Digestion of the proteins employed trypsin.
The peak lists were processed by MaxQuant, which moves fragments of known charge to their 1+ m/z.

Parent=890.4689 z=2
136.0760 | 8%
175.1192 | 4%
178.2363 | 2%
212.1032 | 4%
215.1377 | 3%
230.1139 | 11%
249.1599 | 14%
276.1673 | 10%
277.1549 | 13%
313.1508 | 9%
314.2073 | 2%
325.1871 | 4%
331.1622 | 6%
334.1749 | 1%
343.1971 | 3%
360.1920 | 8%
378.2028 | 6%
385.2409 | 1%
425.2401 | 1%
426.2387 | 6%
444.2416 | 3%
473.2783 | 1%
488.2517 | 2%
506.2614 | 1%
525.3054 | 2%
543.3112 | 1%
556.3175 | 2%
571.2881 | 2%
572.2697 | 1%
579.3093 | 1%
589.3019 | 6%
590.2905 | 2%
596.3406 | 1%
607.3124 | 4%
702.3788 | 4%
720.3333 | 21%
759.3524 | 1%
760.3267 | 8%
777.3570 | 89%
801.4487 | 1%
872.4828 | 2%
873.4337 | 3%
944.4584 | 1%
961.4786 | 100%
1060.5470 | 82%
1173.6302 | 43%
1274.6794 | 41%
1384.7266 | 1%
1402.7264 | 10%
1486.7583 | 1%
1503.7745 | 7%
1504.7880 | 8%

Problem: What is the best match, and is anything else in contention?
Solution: YLTQTLVAIGPSMETR
Probability correct: 0.99

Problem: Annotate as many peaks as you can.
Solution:
- y1 +R, 175.12
- y2 +T, 276.17
- y6, 720.33
- y7 +G, 777.36
- y9 +AI, 961.48
- y10 +V, 1060.55
- y11 +L, 1173.63
- y12 +T, 1274.68
- y13 +Q, 1402.73
- y14 +T, 1503.77
- b2 +YL, 277.15
- b3 +T, 378.20
- b4 +Q, 506.26
- b5 +T, 607.31
- y7-H2O, 759.35
- y7-NH3, 760.33
- y9-NH3, 944.46
- y13-H2O, 1384.73
- b3-H2O, 360.19
- b4-H2O, 488.25
- b5-H2O, 589.30
- b6-H2O, 702.38
- b7-H2O, 801.45
- b8-H2O, 872.48
- b14-H2O, 1486.76
- a2, 249.16
- internal TQ-H2O, 212.10
- internal LT, 215.14
- internal TQ, 230.11
- internal TQT-H2O, 313.15
- internal TLV, 314.21
- internal LTQ-H2O, 325.19
- internal TQT, 331.16
- internal LTQ, 343.20
- immonium Y, 136.08
- y14 M+1, 1504.79

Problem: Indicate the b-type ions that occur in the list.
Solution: b2, b3, b4 and b5.

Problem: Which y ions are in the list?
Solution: y1, y2, y6, y7, y9, y10, y11, y12, y13 and y14.